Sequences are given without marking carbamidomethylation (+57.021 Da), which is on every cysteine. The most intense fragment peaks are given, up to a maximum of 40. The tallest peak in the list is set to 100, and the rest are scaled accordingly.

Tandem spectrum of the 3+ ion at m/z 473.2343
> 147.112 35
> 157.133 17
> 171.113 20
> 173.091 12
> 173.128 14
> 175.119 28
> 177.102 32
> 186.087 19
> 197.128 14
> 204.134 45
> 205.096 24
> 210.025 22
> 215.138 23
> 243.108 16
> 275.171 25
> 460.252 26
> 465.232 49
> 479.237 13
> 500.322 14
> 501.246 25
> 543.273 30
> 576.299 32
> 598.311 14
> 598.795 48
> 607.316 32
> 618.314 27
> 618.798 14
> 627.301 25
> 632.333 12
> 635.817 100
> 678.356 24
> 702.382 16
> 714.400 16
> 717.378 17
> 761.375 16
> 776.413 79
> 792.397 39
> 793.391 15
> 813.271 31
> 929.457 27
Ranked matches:
- FGQGVHNAFGQAGK (prob. 0.99)
Modified residues: none | Error: -6.2 ppm | Bond coverage: 11 of 13 | Observed mass: 1416.681 Da | Residues the ladder does not order: G4-V5, G10-Q11
What each peak is:
> 147.112 35 y1
> 157.133 17 unknown
> 171.113 20 unknown
> 173.091 12 unknown
> 173.128 14 unknown
> 175.119 28 unknown
> 177.102 32 a2
> 186.087 19 internal GQ
> 197.128 14 unknown
> 204.134 45 y2
> 205.096 24 b2
> 210.025 22 unknown
> 215.138 23 unknown
> 243.108 16 internal GQG
> 275.171 25 y3
> 460.252 26 y5
> 465.232 49 y9++
> 479.237 13 unknown
> 500.322 14 unknown
> 501.246 25 unknown
> 543.273 30 y11++
> 576.299 32 unknown
> 598.311 14 unknown
> 598.795 48 unknown
> 607.316 32 y6
> 618.314 27 unknown
> 618.798 14 unknown
> 627.301 25 unknown
> 632.333 12 unknown
> 635.817 100 y13++
> 678.356 24 y7
> 702.382 16 unknown
> 714.400 16 unknown
> 717.378 17 unknown
> 761.375 16 unknown
> 776.413 79 unknown
> 792.397 39 y8
> 793.391 15 unknown
> 813.271 31 unknown
> 929.457 27 y9

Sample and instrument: Species sampled: Cricetulus griseus. The sample: strain: CHO-K1 (monoclonal antibody producing); material: cells; medium: SFM-II; treatment: 37 °C (no shift). Digested with trypsin. The mass spectrometer used was Orbitrap Eclipse, with HCD as the fragmentation method.